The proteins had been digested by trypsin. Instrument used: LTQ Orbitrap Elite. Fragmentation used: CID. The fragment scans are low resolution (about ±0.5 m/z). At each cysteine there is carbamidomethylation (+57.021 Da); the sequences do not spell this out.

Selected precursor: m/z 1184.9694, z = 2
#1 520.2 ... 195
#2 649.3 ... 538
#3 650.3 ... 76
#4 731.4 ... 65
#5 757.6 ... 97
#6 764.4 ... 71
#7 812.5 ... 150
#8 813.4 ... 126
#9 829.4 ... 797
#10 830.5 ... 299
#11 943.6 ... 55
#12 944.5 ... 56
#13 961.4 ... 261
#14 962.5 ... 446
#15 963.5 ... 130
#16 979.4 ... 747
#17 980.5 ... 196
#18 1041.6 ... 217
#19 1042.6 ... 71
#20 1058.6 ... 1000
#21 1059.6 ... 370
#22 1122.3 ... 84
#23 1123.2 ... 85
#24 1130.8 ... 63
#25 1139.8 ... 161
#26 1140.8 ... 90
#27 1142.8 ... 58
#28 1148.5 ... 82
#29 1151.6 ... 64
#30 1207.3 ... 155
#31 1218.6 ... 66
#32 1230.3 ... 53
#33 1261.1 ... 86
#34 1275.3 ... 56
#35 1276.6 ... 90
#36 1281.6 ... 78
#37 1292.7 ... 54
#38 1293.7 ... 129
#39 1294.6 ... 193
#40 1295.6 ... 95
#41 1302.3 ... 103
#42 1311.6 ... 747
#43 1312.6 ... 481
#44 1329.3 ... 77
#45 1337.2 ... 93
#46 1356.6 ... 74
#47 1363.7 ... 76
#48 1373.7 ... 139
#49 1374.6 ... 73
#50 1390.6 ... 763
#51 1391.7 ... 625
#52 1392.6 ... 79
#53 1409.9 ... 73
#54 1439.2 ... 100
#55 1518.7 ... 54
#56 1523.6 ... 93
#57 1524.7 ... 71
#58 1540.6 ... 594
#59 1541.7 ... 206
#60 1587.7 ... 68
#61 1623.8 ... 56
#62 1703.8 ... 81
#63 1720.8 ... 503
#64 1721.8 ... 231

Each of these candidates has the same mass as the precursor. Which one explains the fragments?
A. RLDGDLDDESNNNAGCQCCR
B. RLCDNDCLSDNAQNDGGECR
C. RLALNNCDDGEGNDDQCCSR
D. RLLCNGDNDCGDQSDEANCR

Answer: D, RLLCNGDNDCGDQSDEANCR.

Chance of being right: 0.99
Peak identities: 520.2 [y4], 649.3 [y5], 650.3 [y5 isotope], 764.4 [y6], 812.5 [b7-NH3], 829.4 [b7], 830.5 [b7 isotope], 943.6 [b8], 961.4 [y8-H2O], 979.4 [y8], 980.5 [y8 isotope], 1041.6 [b9-NH3 or y18-H2O++], 1058.6 [b9], 1059.6 [b9 isotope], 1151.6 [y10], 1218.6 [b10], 1311.6 [y11], 1312.6 [y11 isotope], 1390.6 [b12], 1391.7 [b12 isotope], 1518.7 [b13], 1523.6 [y13-NH3], 1524.7 [y13-NH3 isotope], 1540.6 [y13], 1541.7 [y13 isotope], 1587.7 [b14-H2O], 1703.8 [b15-NH3], 1720.8 [b15], 1721.8 [b15 isotope]